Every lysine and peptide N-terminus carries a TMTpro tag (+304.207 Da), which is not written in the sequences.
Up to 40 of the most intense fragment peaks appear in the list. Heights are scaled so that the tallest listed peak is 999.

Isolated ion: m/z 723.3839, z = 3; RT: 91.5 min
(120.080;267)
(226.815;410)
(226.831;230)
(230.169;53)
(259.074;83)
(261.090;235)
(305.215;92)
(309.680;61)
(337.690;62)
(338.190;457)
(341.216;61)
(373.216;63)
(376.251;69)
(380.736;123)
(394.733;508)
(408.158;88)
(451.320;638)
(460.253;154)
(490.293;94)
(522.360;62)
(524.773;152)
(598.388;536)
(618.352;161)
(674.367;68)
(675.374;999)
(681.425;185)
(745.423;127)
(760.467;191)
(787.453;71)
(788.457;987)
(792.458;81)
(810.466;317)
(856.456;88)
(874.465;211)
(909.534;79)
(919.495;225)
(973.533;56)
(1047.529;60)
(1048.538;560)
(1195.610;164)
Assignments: 451.320: y1 +K, 598.388: y2 +F, 745.423: y3 +M(ox), 373.216: y3++, 874.465: y4 +E, 973.533: y5 +V, 376.251: b1 +A, 490.293: b2 +N, 618.352: b3 +Q, 675.374: b4 +G, 788.457: b5 +I, 919.495: b6 +M, 1048.538: b7 +E, 1195.610: b8 +F, 681.425: y3-CH4SO, 341.216: y3-CH4SO++, 810.466: y4-CH4SO, 856.456: y4-H2O, 909.534: y5-CH4SO, 760.467: a5, 261.090: ME internal, 408.158: MEF internal, 120.080: Imm-F, 305.215: intact tag
Candidates:
#1 ANQGIMEFVEM(ox)FK | 99%
Elemental formula: C85[13C]14H156N18[15N]4O27S2
Calculated monoisotopic mass: 2167.1303 Da
Mass error: -0.2 ppm
Bonds covered: 12 of 12
Neutral mass: 2167.130 Da
Order not fixed by the main ion series: none

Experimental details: Digest: trypsin. Note that the instrument was Orbitrap Fusion Lumos.